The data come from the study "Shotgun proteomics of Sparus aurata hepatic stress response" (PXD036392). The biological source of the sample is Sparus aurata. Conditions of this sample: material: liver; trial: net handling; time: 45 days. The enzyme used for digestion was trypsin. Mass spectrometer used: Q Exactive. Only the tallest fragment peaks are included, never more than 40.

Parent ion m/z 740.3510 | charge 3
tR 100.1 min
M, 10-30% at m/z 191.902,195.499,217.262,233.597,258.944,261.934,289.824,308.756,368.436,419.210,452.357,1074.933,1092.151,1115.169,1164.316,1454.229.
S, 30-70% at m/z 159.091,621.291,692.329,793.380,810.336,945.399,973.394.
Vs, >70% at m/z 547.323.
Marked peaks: y5+ at 547.323 | b7+ at 810.336 | b8+ at 973.394 | a8+ at 945.399
Proposed sequence: TVNDHENYIPC[Carbamidomethyl]TLDPVFGK - 0.60
Neutral mass: 2218.031 Da